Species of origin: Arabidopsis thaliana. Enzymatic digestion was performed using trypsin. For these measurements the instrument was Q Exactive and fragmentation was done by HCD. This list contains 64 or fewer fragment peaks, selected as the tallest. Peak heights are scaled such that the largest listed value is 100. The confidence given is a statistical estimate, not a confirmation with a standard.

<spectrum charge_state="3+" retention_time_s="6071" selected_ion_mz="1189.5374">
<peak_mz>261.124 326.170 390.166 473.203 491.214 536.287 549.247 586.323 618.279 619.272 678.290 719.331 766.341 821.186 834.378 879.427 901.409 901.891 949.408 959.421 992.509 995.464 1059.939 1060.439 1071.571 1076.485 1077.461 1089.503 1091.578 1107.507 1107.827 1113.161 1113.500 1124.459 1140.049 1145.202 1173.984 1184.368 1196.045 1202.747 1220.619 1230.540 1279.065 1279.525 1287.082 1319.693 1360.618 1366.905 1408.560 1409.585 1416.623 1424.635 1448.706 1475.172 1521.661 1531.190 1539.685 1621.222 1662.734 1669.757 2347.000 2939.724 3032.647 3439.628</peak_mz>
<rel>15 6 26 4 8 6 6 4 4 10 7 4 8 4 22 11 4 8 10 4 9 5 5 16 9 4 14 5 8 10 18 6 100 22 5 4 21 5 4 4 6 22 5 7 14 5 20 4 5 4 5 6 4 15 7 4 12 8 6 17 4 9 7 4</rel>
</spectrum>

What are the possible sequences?
DIPYETQFLLVESNDGSHLESDGAN(+0.98)GVEC(+57.02)NQK
Certainty: secure, 99%
Alternative assignments: n/a

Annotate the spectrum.
y4: 549.247
y5: 678.290
y7: 834.378
y8: 949.408
y10: 1077.461
y12: 1279.525
y13: 1408.560
y14: 1521.661
y17^2: 901.891
y20^2: 1059.939
y21^2: 1124.459
y22: 2347.000
y22^2: 1173.984
y23^2: 1230.540
y24^2: 1287.082
y25^2: 1360.618
y26^2: 1424.635
y27^2: 1475.172
y28^2: 1539.685
y29^2: 1621.222
y30^2: 1669.757
y30^3: 1113.500
b3: 326.170
b5: 618.279
b6: 719.331
b10: 1220.619
b11: 1319.693
y10-17: 1060.439
y28-17^2: 1531.190
int(PY): 261.124
int(PYE): 390.166
int(PYET): 491.214
int(PYETQ): 619.272
int(PYETQF): 766.341